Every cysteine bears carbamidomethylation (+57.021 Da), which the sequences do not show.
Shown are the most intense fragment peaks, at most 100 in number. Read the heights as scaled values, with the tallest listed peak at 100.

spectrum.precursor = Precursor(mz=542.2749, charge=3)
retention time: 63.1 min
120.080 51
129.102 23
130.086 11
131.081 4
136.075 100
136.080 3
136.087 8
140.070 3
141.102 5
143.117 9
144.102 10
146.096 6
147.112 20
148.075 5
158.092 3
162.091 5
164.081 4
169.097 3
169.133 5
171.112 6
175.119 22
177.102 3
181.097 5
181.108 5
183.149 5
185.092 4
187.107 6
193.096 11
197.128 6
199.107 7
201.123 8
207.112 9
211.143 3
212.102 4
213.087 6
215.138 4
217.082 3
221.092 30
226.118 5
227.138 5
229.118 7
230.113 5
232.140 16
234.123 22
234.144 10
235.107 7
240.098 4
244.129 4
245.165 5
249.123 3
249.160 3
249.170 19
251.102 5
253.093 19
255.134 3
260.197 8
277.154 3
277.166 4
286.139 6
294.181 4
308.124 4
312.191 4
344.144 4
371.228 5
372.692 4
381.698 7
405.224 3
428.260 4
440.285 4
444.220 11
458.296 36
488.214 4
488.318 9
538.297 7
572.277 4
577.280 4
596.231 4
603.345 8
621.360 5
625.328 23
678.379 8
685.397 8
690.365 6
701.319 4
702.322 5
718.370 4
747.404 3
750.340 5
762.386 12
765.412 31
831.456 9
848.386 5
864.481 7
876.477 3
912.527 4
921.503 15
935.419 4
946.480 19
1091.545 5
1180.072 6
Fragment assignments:
175.12  y1
538.30  y4
625.33  y5
762.39  y6
381.70  y6^2
1091.55  y9
277.17  b2
405.22  b3
750.34  b6
158.09  y1-NH3
372.69  y6-H2O^2
249.17  a2
136.08  Y immonium
Putative peptide: [Delta:H(2)C(2)]-IHQESELHSYLSR
Reliability: 70%
Observed mass: 1623.803 Da

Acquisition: The analysed material came from Homo sapiens. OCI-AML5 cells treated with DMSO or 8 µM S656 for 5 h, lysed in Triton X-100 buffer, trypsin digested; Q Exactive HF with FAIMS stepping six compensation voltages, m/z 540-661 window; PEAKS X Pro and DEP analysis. The sample: strain: OCI-AML5; material: cells. Digestion protease: trypsin. Data were collected with HCD fragmentation on Q Exactive HF.